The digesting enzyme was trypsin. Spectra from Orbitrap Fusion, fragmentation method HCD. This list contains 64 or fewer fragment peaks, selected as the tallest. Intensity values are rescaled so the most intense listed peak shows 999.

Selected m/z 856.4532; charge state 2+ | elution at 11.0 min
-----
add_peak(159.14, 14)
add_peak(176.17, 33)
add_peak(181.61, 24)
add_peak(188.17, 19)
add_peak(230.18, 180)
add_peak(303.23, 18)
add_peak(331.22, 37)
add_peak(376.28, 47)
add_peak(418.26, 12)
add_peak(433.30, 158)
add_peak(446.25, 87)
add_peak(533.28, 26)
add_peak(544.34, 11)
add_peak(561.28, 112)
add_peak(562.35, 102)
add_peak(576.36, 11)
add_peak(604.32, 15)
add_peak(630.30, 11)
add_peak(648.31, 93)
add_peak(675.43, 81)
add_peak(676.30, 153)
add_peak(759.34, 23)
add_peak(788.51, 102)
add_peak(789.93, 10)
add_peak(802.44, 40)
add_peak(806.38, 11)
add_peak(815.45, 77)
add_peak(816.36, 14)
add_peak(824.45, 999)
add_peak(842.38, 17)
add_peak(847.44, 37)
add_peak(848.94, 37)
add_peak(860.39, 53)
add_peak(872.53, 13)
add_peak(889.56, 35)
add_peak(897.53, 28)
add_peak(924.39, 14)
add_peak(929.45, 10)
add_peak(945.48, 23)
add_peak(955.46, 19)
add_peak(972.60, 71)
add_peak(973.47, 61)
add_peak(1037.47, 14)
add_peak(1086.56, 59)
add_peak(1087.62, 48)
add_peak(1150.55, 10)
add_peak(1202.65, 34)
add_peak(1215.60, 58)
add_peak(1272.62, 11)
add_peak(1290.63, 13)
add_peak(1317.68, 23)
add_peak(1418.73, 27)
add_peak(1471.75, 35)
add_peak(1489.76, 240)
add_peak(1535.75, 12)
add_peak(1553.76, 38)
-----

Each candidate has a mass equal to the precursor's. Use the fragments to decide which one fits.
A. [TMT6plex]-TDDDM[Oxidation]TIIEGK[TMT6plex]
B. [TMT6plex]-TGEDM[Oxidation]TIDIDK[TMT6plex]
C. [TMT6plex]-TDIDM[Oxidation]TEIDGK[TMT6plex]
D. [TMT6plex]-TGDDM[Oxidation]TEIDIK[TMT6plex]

A

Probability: 99%
Identified fragments: 303.23 a1 | 331.22 b1 | 376.28 y1 | 418.26 a2 | 433.30 y2 | 446.25 b2 | 533.28 a3 | 544.34 y3-18 | 561.28 b3 | 562.35 y3 | 648.31 a4 | 675.43 y4 | 676.30 b4 | 759.34 b5-64 | 788.51 y5 | 824.45 precursor-64(2+) | 847.44 precursor-18(2+) | 860.39 b6-64 | 872.53 y6-17 | 889.56 y6 | 924.39 b6 | 972.60 y7-64 | 973.47 b7-64 | 1037.47 b7 | 1086.56 b8-64 | 1087.62 y8-64 | 1150.55 b8 | 1202.65 y9-64 | 1215.60 b9-64 | 1272.62 b10-64 | 1317.68 y10-64